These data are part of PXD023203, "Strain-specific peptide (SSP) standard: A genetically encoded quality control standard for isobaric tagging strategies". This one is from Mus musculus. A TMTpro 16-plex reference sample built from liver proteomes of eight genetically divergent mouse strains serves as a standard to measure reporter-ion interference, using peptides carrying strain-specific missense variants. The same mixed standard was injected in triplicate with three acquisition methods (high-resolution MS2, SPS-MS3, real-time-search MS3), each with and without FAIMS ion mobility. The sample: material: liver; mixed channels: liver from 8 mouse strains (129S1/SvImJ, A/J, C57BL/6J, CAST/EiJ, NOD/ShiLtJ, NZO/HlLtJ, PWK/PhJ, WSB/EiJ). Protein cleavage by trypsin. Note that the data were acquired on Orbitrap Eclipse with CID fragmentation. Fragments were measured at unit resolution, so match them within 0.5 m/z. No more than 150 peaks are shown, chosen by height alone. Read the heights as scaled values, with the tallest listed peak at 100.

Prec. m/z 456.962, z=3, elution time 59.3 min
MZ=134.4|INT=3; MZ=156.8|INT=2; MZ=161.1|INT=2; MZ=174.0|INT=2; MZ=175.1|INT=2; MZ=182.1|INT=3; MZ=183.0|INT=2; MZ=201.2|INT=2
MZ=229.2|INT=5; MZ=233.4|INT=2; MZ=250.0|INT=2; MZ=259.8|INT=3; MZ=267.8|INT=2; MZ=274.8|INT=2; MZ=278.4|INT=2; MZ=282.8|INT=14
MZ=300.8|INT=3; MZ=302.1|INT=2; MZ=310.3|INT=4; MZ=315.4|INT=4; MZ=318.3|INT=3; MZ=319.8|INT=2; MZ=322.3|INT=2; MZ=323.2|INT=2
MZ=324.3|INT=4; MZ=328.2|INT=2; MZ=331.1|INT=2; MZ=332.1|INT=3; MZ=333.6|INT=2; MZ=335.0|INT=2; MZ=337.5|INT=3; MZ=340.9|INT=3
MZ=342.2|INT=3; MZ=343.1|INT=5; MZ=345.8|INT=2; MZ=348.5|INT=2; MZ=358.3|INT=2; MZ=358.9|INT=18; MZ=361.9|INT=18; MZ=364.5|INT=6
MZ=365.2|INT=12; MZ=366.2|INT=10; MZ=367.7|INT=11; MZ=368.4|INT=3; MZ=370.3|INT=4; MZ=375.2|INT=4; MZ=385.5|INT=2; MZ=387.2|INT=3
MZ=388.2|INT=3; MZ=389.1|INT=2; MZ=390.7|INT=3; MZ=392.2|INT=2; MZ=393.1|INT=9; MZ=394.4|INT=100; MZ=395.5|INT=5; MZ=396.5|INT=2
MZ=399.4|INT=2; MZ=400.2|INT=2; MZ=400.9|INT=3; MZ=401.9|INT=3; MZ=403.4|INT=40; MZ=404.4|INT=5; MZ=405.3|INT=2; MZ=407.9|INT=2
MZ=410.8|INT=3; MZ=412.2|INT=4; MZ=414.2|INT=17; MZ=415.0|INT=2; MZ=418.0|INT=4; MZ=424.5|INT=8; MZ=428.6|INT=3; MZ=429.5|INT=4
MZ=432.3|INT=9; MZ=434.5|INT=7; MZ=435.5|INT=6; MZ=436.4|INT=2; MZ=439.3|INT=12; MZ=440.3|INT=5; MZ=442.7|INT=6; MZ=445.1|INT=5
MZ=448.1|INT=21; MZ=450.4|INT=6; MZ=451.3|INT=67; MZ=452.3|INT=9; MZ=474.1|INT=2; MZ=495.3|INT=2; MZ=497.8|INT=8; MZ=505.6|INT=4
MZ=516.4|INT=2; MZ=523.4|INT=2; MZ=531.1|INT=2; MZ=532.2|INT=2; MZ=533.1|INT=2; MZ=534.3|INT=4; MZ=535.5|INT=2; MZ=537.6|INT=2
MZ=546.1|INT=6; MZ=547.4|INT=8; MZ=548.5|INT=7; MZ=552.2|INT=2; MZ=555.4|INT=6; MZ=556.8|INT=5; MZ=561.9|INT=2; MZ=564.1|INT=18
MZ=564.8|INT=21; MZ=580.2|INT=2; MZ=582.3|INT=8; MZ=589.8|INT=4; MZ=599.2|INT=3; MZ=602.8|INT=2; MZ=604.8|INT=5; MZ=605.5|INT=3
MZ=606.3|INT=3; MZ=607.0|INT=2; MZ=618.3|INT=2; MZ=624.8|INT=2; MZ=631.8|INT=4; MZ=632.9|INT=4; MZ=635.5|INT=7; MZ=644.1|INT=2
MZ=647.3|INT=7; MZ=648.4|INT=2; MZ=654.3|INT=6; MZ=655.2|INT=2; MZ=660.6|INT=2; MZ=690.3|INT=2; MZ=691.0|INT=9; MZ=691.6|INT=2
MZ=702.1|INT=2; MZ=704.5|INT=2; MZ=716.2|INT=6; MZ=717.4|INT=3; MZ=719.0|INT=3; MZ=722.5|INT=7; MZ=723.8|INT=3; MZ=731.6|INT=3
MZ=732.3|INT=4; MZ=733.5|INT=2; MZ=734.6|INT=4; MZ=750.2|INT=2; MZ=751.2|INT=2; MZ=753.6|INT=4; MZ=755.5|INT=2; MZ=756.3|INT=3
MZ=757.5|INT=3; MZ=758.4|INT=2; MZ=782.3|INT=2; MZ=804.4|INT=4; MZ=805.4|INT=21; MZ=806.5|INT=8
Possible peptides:
1. (tmtpro)-QTLSALK(tmtpro) 0.85
2. something else 0.15
PTMs: a TMTpro tag on the N-terminus and a TMTpro tag on K7 | Calculated monoisotopic mass: 1367.8633 Da | Bond coverage: 5 of 6 | From protein: N-acylneuraminate cytidylyltransferase (Cmas, Q99KK2) | Precursor neutral mass: 1367.864 Da | Residues the ladder does not order: Q1-T2
Explained peaks: [(282.8, "y2^2"), (358.9, "b4-H2O^2"), (361.9, "y4^2"), (367.7, "b4^2"), (394.4, "b5-H2O^2"), (403.4, "b5^2"), (451.3, "y1"), (452.3, "y1 M+1"), (534.3, "b2"), (647.3, "b3"), (648.4, "b3 M+1"), (805.4, "b5"), (806.5, "b5 M+1")]